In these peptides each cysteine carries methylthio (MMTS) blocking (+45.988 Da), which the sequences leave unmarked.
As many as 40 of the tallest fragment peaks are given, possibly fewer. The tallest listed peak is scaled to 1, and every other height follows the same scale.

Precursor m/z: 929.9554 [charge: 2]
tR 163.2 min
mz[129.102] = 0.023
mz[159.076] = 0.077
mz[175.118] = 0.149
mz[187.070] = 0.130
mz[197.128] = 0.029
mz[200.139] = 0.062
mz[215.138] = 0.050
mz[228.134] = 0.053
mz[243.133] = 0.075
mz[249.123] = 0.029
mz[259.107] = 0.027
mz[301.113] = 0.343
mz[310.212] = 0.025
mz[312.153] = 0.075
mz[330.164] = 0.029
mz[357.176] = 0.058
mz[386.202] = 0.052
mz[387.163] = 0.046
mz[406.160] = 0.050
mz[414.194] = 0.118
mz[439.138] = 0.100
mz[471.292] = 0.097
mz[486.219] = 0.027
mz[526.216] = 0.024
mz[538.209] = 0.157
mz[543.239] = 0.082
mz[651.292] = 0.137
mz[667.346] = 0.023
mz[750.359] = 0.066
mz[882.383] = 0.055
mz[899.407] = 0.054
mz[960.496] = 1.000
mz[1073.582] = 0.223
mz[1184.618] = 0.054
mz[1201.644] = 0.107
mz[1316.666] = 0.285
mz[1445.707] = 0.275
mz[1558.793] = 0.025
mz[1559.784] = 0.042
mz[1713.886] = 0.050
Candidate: DANLEDQLPLVIVCDR - high
Mods: only the fixed ones | Chemical formula: C78H131N21O27S2 | Calculated mass: 1857.8965 Da | Error: -0.1 ppm | Explained intensity: 89% | Bonds covered: 12 of 15 | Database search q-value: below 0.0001 | Protein: Clathrin heavy chain (CHC1, P22137) | Protein positions: 771-786 | Species: Saccharomyces cerevisiae | Precursor neutral mass: 1857.896 Da
Explained peaks: 159.076 -> a2+ | 175.118 -> y1+ | 187.070 -> b2+ | 200.139 -> NL-CO internal | 215.138 -> LE-CO internal | 228.134 -> NL internal | 243.133 -> LE internal | 301.113 -> b3+ | 310.212 -> PLV internal | 357.176 -> NLE internal | 386.202 -> a4+ | 414.194 -> b4+ | 439.138 -> y3+ | 486.219 -> LEDQ internal | 526.216 -> b5-NH3+ | 538.209 -> y4+ | 543.239 -> b5+ | 651.292 -> y5+ | 750.359 -> y6+ | 882.383 -> b8-NH3+ | 899.407 -> b8+ | 960.496 -> y8+ | 1073.582 -> y9+ | 1184.618 -> y10-NH3+ | 1201.644 -> y10+ | 1316.666 -> y11+ | 1445.707 -> y12+ | 1558.793 -> y13+ | 1559.784 -> y13+ isotope

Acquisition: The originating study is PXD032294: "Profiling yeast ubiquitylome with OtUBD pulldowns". The sample comes from Saccharomyces cerevisiae. Recorded for this sample: material: whole cell lysate, affinity pulldown eluate; medium: YPD; time: mid-exponential phase. Proteolysis: trypsin. MS used: Q Exactive.